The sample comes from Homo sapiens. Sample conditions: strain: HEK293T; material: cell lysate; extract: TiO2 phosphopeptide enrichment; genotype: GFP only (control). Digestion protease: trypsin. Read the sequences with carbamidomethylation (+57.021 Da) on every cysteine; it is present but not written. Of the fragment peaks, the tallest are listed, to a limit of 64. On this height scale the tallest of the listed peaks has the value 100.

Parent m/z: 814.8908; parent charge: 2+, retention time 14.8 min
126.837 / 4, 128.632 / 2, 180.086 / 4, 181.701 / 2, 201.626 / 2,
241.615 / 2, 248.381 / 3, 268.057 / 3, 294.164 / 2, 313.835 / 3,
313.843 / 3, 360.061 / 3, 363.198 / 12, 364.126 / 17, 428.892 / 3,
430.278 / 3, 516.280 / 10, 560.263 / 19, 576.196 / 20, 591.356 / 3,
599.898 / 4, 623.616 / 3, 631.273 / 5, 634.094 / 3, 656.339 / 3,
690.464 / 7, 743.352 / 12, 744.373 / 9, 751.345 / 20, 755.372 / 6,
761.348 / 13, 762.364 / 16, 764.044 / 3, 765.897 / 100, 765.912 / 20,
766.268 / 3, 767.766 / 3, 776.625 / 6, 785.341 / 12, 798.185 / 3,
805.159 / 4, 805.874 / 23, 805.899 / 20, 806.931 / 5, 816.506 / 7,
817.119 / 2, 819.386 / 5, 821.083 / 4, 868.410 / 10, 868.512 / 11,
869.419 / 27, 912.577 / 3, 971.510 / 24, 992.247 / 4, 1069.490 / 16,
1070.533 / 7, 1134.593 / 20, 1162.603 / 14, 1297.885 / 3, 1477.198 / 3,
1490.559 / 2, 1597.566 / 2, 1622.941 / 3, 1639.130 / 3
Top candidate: RHEHPPNPPVS[Phospho]PGK, 60% or another sequence or form, 40%
Neutral mass: 1627.767 Da
Peak labels: p-H3PO4^2 765.90 | y10-H3PO4 971.51 | p-H2O^2 805.87 | b4 560.26 | y10 1069.49 | y7 761.35 | b7 868.41 | b2 294.16